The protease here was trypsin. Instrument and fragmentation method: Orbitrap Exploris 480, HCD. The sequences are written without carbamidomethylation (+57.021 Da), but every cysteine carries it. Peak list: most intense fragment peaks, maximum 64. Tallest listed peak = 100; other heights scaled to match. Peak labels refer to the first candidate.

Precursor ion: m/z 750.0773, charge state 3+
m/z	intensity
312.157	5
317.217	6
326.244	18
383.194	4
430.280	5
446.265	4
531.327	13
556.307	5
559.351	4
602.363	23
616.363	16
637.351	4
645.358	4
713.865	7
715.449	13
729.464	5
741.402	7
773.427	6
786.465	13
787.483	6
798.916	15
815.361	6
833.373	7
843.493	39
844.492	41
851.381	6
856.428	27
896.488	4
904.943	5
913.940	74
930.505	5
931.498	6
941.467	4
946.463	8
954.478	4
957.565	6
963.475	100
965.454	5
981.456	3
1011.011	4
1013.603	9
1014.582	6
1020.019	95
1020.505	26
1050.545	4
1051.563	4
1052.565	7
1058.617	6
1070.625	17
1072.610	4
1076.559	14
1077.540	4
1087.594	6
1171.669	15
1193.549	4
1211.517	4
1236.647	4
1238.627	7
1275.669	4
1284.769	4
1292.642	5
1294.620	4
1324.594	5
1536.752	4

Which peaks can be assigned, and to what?
  317.217 y3+ +VAK
  446.265 y4+ +E
  559.351 y5+ +L
  616.363 y6+ +G
  729.464 y7+ +L
  786.465 y8+ +G
  843.493 y9+ +G
  1013.603 y11+ +GL
  1070.625 y12+ +G
  1171.669 y13+ +T
  1284.769 y14+ +I
  851.381 b8+
  1077.540 b10+ +LI
  1292.642 b13+ +TGG
  1051.563 y22-NH3++
  312.157 b3-H2O+
  383.194 b4-H2O+
  833.373 b8-H2O+
  946.463 b9-H2O+
  844.492 y9+ isotope

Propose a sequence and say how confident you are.
ELSAEGTYLITGGLGGLGLEVAK (very strong, 99%)

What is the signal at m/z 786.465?
Ion: y8+. m/z: 786.465. Corresponds to the last 8 residues (GLGLEVAK), charge 1+.

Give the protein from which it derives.
Polyketide synthase (MXAN_4527, Q1D3S8), residues 1459 to 1481.